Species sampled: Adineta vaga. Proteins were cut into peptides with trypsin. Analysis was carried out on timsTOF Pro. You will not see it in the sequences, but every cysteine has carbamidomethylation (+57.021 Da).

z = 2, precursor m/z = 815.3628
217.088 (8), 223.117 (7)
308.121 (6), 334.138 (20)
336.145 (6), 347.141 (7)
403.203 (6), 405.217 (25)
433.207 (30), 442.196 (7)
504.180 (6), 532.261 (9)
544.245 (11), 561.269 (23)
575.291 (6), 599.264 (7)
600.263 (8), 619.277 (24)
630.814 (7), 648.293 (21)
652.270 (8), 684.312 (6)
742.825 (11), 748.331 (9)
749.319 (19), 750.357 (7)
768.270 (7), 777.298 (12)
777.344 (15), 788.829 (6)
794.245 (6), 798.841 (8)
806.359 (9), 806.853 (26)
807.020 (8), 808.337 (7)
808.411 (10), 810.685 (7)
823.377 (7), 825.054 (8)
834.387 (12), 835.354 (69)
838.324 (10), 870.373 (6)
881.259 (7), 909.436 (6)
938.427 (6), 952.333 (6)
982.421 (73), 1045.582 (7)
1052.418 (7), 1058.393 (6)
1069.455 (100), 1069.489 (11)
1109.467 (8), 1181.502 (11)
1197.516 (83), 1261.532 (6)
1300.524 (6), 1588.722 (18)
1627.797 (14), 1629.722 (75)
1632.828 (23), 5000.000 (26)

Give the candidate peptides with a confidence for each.
1. FADVQSFSEDTGGGGR [99%]

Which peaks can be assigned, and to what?
y11: 1069.455
y12: 1197.516
precursor: 1629.722
y10: 982.421
y9: 835.354
b4: 433.207
precursor-NH3^2+: 806.853
y7: 619.277
b5: 561.269
b6: 648.293
b3: 334.138
b7-H2O: 777.344
b5-NH3: 544.245
y8: 748.331
precursor-H2O^2+: 806.359
y11-NH3: 1052.418
y12^2+: 599.264
y5: 403.203

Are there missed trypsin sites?
It has none.

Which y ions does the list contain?
y5, y7, y8, y9, y10, y11 and y12.

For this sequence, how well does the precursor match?
Error in ppm: +2.7 (calculated m/z 815.3606).

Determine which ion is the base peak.
m/z 1069.455: y11, the last 11 residues (SFSEDTGGGGR), charge 1+.